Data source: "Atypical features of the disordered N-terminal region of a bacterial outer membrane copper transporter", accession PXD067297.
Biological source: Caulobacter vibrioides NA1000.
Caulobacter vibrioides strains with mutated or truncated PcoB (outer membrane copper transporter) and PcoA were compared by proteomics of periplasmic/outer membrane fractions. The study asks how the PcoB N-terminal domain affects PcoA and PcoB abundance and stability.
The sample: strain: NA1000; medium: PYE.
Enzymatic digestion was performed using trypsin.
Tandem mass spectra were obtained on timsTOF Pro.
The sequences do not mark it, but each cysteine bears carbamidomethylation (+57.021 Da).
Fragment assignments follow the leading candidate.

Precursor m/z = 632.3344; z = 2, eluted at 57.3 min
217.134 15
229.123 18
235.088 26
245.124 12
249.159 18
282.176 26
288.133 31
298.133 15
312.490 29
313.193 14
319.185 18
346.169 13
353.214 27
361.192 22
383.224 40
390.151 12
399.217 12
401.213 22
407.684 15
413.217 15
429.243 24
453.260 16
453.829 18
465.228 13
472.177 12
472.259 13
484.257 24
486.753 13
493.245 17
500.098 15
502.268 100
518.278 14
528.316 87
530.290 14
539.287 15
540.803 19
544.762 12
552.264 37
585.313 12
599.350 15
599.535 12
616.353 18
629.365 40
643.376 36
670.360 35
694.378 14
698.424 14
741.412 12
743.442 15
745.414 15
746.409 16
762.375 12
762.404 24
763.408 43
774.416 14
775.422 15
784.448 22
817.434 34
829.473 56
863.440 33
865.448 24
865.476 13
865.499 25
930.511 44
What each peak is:
- y2, 235.088
- b3, 288.133
- int TPIA, 383.224
- b4, 401.213
- b5-H2O, 484.257
- b5, 502.268
- int PIAFV, 528.316
- y5, 552.264
- y7, 762.404
- y8, 863.440
- b9, 930.511
Sequence: GVMITPIAFVSE, probability 99%
Modified residues: none; Calculated monoisotopic mass: 1262.6581 Da; Precursor error: -3.0 ppm; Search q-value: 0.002; Taxon: Caulobacter vibrioides; Precursor neutral mass: 1262.654 Da; Peptide ends: one end was not made by the enzyme